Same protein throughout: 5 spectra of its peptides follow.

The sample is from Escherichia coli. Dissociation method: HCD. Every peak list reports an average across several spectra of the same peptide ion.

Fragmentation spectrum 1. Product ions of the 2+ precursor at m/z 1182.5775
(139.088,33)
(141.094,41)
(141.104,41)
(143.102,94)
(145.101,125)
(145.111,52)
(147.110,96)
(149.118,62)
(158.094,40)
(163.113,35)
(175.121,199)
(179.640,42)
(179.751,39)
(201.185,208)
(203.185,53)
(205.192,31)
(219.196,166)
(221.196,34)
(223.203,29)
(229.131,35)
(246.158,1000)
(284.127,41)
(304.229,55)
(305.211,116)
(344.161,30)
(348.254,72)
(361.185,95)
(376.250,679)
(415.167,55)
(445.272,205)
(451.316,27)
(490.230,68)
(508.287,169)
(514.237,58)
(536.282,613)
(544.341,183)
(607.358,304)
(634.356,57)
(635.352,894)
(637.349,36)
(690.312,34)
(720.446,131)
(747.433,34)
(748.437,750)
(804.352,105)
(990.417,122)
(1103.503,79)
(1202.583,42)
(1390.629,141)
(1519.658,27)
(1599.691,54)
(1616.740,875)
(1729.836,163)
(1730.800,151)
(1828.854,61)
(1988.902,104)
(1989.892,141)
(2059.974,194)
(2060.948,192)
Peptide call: (+304.21)-AC(+57.02)VIPEGMVIGENAEEDAR
Reliability: 0.99
Alternative assignments: none
Marked peaks: y1-NH3 = 158.09, y1 = 175.12, y2-NH3 = 229.13, y2 = 246.16, internal PEG = 284.13, whole tag = 305.21, y3-NH3 = 344.16, a1 = 348.25, y3 = 361.19, b1 = 376.25, internal PEGM = 415.17, y4 = 490.23, a2 = 508.29, internal PEGMV = 514.24, b2 = 536.28, a3 = 607.36, b3 = 635.35, y6 = 690.31, a4 = 720.45, b4 = 748.44, y7 = 804.35, y9 = 990.42, y10 = 1103.50, y11 = 1202.58, y13 = 1390.63, y14 = 1519.66, y15-NH3 = 1599.69, y15 = 1616.74, y16 = 1729.84, y17 = 1828.85, y18 = 1988.90, y18 isotope = 1989.89

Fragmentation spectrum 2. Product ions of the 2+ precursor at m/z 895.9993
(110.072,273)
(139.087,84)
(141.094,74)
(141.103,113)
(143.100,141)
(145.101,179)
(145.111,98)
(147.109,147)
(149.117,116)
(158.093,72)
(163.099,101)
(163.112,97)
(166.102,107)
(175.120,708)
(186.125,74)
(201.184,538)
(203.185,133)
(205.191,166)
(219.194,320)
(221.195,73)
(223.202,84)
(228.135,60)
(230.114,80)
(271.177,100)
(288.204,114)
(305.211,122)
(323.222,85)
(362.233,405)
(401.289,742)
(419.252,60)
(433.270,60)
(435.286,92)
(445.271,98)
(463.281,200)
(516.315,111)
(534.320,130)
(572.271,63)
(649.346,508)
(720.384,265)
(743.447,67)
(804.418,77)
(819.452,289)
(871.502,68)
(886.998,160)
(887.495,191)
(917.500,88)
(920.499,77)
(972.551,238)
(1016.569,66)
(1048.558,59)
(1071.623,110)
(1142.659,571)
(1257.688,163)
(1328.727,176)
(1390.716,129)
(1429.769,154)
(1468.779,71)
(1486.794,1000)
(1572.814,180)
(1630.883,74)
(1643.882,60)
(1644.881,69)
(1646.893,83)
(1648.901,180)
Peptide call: (+304.21)-GTADAVTQNLDIIR
Reliability: 0.99
Alternative assignments: none
Marked peaks: y1-NH3 = 158.09, y1 = 175.12, internal NL = 228.14, internal TQ = 230.11, y2-NH3 = 271.18, y2 = 288.20, whole tag = 305.21, b1 = 362.23, y3 = 401.29, a2 = 435.29, b2-H2O = 445.27, b2 = 463.28, y4 = 516.32, b3 = 534.32, b4 = 649.35, b5 = 720.38, y6 = 743.45, b6 = 819.45, y7 = 871.50, precursor-H2O++ = 887.00, precursor-NH3++ = 887.50, b7 = 920.50, y8 = 972.55, b8 = 1048.56, y9 = 1071.62, y10 = 1142.66, y11 = 1257.69, y12 = 1328.73, b11 = 1390.72, y13 = 1429.77, b12-NH3 = 1486.79

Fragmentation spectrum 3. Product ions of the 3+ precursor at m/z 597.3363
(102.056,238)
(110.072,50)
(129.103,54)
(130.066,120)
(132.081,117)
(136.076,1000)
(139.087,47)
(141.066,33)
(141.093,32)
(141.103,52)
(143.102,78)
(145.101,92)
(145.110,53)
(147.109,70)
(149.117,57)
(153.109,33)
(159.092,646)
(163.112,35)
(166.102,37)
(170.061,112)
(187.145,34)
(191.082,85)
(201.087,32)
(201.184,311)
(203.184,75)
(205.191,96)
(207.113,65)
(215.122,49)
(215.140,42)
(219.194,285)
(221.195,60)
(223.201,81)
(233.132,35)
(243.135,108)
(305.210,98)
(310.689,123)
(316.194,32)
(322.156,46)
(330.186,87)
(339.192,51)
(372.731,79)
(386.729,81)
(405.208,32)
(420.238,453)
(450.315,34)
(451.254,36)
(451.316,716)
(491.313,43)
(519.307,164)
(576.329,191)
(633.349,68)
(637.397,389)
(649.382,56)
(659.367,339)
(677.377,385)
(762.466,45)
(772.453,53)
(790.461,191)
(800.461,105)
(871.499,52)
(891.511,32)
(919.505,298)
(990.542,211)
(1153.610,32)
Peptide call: (+304.21)-DVGTLEAYWK(+304.21)
Reliability: 0.99
Alternative assignments: none
Marked peaks: immonium E = 102.06, immonium Y = 136.08, immonium W = 159.09, internal TL-CO = 187.15, internal EA = 201.09, internal TL = 215.14, internal LE = 243.14, whole tag = 305.21, y2-NH3++ = 310.69, b1 = 420.24, y1 = 451.32, a2 = 491.31, b2 = 519.31, b3 = 576.33, y2 = 637.40, a4 = 649.38, b4-H2O = 659.37, b4 = 677.38, a5 = 762.47, b5-H2O = 772.45, b5 = 790.46, y3 = 800.46, y4 = 871.50, a6 = 891.51, b6 = 919.51, b7 = 990.54, b8 = 1153.61

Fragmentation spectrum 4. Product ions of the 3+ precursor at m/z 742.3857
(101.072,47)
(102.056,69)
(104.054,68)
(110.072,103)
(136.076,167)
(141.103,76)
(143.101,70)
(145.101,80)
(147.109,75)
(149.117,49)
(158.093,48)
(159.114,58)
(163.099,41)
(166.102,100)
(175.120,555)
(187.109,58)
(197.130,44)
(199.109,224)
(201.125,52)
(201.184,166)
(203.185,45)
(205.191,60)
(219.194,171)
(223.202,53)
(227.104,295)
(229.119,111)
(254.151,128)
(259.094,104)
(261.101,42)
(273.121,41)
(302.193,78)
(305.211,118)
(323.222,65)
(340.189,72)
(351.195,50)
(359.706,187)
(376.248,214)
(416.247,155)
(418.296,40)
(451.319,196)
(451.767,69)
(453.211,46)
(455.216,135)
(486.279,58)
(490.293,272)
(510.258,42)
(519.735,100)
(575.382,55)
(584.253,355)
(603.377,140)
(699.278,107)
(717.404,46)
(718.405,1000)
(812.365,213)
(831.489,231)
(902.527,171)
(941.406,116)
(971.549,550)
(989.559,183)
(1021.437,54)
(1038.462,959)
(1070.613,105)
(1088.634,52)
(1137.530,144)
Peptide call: (+304.21)-ANLDLASVVPELDMYDR
Reliability: 0.99
Alternative assignments: none
Marked peaks: immonium E = 102.06, immonium M = 104.05, immonium Y = 136.08, y1-NH3 = 158.09, internal SV-CO = 159.11, y1 = 175.12, internal SV = 187.11, internal VP = 197.13, internal PE-CO = 199.11, internal LD-CO = 201.13, internal PE = 227.10, internal LD = 229.12, y2-NH3 = 273.12, whole tag = 305.21, internal PEL = 340.19, b1 = 376.25, y3 = 453.21, internal PELD = 455.22, b2 = 490.29, y8++ = 519.74, a3 = 575.38, y4 = 584.25, b3 = 603.38, y5 = 699.28, b4 = 718.41, y6 = 812.37, b5 = 831.49, b6 = 902.53, y7 = 941.41, b7-H2O = 971.55, b7 = 989.56, y8-NH3 = 1021.44, y8 = 1038.46, b8-H2O = 1070.61, b8 = 1088.63, y9 = 1137.53

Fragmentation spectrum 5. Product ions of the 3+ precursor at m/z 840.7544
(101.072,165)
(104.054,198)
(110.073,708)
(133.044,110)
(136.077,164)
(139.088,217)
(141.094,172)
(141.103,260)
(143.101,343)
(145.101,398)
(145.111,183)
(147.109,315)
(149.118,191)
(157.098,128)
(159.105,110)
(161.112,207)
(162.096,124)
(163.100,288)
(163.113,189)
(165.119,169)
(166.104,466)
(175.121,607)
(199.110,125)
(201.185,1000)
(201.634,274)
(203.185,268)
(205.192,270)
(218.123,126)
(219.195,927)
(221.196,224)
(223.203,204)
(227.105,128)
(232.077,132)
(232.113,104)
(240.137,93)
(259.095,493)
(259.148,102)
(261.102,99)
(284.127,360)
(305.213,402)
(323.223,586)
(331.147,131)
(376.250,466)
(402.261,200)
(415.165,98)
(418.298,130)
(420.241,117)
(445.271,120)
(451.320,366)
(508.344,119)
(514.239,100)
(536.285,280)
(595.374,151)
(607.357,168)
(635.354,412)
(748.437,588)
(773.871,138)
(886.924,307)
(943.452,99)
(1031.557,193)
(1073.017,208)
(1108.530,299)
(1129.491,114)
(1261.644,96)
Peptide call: (+304.21)-AC(+57.02)VIPEGMVIGENAEEDARR
Reliability: 0.99
Alternative assignments: none
Marked peaks: immonium M = 104.05, immonium C(cam) = 133.04, y1 = 175.12, y3++ = 201.63, y4++ = 259.15, internal PEG = 284.13, whole tag = 305.21, b1 = 376.25, y3 = 402.26, internal PEGM = 415.17, internal PEGMV = 514.24, b2 = 536.29, a3 = 607.36, b3 = 635.35, b4 = 748.44, y14++ = 773.87, y16++ = 886.92, y17++ = 943.45, b7 = 1031.56, y19++ = 1073.02, y10-NH3 = 1129.49

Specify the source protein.
Glucose-1-phosphate adenylyltransferase (glgC, P0A6V1).

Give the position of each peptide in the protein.
GTADAVTQNLDIIR (116-129), DVGTLEAYWK (276-285), ANLDLASVVPELDMYDR (286-302), ACVIPEGMVIGENAEEDAR (387-405), ACVIPEGMVIGENAEEDARR (387-406).

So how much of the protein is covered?
Together they cover 61 out of 431 residues (14%).